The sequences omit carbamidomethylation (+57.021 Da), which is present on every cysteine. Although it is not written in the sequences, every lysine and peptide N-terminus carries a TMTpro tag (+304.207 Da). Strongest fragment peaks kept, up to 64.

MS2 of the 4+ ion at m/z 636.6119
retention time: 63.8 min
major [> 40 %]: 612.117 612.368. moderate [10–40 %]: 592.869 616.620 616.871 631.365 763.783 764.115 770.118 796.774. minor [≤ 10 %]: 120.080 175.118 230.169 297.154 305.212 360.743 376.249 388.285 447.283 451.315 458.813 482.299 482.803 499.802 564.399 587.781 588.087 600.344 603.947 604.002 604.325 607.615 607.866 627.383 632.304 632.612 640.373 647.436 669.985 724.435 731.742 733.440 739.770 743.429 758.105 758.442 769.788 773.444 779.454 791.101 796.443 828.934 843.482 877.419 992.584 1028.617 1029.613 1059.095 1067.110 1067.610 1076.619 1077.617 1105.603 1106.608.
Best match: AAPAQVRPPS[Phospho]PGNIRPVK, probability 0.99
Modifications: phosphorylation on S10
Chemical formula: C98[13C]14H190N29[15N]4O31P
Calculated mass: 2542.4394 Da
Error: -8.2 ppm
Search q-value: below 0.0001
Protein match: Ensconsin (MAP7, Q14244)
Marked peaks: 297.154 (internal PAQ), 305.212 (cleaved tag), 376.249 (b1), 447.283 (b2), 451.315 (y1), 458.813 (y5^2), 499.802 (b7^2), 592.869 (y8^2), 612.117 (parent-H3PO4^4), 612.368 (parent-H3PO4^4+i), 627.383 (y9-H3PO4^2), 631.365 (b10-H3PO4^2), 647.436 (y3), 724.435 (y11-H3PO4^2), 743.429 (b5)

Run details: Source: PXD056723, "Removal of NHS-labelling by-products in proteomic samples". The study covers Homo sapiens and Bos taurus. For digestion, trypsin was used. Fragmentation: HCD; instrument: Orbitrap Ascend.